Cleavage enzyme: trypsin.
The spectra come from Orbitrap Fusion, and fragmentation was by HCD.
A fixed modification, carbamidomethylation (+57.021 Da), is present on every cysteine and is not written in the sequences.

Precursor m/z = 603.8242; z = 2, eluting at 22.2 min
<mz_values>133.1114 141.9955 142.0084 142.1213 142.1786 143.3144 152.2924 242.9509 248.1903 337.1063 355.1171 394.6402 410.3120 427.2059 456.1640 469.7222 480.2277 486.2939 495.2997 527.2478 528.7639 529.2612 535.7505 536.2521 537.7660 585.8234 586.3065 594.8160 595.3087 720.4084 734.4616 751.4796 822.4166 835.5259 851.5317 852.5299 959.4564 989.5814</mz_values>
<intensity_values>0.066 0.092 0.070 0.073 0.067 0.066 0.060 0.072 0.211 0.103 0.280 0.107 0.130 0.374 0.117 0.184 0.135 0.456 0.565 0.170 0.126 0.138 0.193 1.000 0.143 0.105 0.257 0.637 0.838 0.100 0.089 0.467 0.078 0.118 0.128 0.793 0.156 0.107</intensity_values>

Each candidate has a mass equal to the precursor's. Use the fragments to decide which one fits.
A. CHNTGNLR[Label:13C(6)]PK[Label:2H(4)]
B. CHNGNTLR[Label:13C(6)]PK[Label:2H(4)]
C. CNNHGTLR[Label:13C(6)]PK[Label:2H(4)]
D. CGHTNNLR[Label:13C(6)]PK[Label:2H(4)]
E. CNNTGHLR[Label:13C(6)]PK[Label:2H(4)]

CGHTNNLR[Label:13C(6)]PK[Label:2H(4)], listed as D. b and y ions matched: 5 for A, 5 for B, 5 for C, 11 for D and 5 for E.

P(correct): 0.99
Peak assignments: y2 at 248.19 | b3-H2O at 337.11 | b3 at 355.12 | y3 at 410.31 | b4 at 456.16 | b8(2+) at 480.23 | y8-H2O(2+) at 486.29 | y8(2+) at 495.30 | b9(2+) at 528.76 | b9(2+) M+1 at 529.26 | prec-H2O(2+) at 594.82 | prec-NH3(2+) at 595.31 | y6-NH3 at 734.46 | y6 at 751.48 | y7 at 852.53 | b8 at 959.46 | y8 at 989.58